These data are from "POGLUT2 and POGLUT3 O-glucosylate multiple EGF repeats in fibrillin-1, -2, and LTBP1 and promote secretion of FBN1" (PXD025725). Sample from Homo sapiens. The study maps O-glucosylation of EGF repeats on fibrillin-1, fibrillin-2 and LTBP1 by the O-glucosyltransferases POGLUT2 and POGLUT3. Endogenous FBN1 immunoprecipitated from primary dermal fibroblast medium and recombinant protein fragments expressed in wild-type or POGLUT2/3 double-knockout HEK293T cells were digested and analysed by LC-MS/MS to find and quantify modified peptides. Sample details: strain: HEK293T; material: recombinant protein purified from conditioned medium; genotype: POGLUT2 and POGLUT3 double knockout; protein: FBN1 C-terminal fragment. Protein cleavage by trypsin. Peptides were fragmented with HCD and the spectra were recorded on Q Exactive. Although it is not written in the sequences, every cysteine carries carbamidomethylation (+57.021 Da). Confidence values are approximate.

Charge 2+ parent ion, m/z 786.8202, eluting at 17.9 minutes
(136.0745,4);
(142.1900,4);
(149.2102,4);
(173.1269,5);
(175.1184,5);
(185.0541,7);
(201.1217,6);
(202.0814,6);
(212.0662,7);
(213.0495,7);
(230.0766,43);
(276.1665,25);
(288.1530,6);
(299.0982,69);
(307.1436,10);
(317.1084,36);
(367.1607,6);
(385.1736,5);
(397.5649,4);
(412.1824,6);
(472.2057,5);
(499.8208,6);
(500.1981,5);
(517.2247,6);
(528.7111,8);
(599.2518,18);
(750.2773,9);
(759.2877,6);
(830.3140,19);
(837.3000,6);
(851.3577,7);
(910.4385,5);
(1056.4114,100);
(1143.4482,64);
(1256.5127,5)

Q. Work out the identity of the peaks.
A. y(2) +CK (307.1436); y(4) +YE (599.2518); y(5) +C (759.2877); y(6) +A (830.3140); y(8) +PE (1056.4114); y(8)^2 (528.7111); y(9) +S (1143.4482); y(10) +L (1256.5127); b(2) +DN (230.0766); b(3) +S (317.1084); b(5) +LS (517.2247); b(2)-H2O (212.0662); b(2)-NH3 (213.0495); b(3)-H2O (299.0982); b(4)-H2O (412.1824); b(5)-NH3 (500.1981); a(2) (202.0814); internal SL-CO (173.1269); internal SL (201.1217); internal SLS (288.1530); internal SPEA (385.1736); internal PEACYE (750.2773); Y immonium (136.0745)

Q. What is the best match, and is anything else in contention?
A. DNSLSPEACYECK [99%]

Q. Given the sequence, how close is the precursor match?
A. The error is +1.7 ppm, given a calculated m/z of 786.8189.

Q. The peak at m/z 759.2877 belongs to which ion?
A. The peak at m/z 759.2877 is y(5): the last 5 residues (CYECK), charge 1+.

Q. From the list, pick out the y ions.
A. y2, y4, y5, y6, y8, y9 and y10.

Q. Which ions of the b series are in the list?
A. b2, b3 and b5.